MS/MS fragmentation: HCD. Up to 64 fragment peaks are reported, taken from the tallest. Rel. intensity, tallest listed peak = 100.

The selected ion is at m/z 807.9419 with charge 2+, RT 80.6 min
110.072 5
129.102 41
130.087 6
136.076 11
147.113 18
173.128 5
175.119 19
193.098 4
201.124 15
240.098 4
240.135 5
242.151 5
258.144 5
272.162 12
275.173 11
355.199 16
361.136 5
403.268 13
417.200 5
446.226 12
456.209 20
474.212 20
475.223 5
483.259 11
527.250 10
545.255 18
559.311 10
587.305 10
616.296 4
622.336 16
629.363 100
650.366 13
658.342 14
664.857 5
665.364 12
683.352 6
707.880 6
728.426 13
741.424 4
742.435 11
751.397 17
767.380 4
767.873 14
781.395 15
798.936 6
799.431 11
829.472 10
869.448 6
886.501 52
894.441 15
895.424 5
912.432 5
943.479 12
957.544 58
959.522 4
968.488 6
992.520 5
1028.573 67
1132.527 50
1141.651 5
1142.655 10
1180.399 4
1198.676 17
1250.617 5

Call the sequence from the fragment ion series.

Taking the precursor at m/z 807.9419 with its charge of 2+, we get a neutral mass of 1613.869 Da.

For the y series, read from the C-terminus and start from water plus a proton (19.018):
y1 147.113: +128.095 = K
y2 275.173: +128.060 = Q
y3 403.268: +128.095 = K
y5 629.363: +226.095 = a gap that fits E + P (order open)
y6 728.426: +99.063 = V
y7 829.472: +101.046 = T
y8 886.501: +57.029 = G
y9 957.544: +71.043 = A
y10 1028.573: +71.029 = A
y11 1141.651: +113.078 = L/I
y12 1198.676: +57.025 = G
The gap from the last y ion to the whole peptide (MH+) is 416.20, which corresponds to residues not identified by this step

Stepping through the b ions from the N-terminus, beginning from a proton (1.007):
b2 201.124: +200.117 = a gap that fits L/I + S, or T + V (order open)
b4 417.200: +216.076 = a gap that fits D + T, or E + S (order open)
b5 474.212: +57.012 = G
b6 587.305: +113.093 = L/I
b7 658.342: +71.037 = A

Putting the steps together: [gap 200.117][gap 216.076]GLAAGTV[gap 226.095]KQK. This is not a full sequence. I and L are not distinguished.

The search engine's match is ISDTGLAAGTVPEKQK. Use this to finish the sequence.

- IS: calculated 200.116, observed 200.117
- DT: calculated 216.075, observed 216.076
- PE: calculated 226.095, observed 226.095
Whole peptide: calculated 1613.862 Da, measured 1613.869.

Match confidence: 99%
Peaks accounted for: y1-H2O (129.102), y1-NH3 (130.087), y1 (147.113), a2 (173.128), b2 (201.124), int GLA (242.151), y2-NH3 (258.144), int TGL (272.162), y2 (275.173), int PEK (355.199), int SDTG (361.136), y3 (403.268), b4 (417.200), a5 (446.226), b5-H2O (456.209), b5 (474.212), int PEKQ (483.259), a6 (559.311), b6 (587.305), y5 (629.363), y13++ (650.366), b7 (658.342), y14++ (707.880), y6 (728.426), y15++ (751.397), prec-H2O++ (798.936), prec-NH3++ (799.431), y7 (829.472), b10-H2O (869.448), y8 (886.501), y9 (957.544), y10 (1028.573), y11 (1141.651), y12 (1198.676)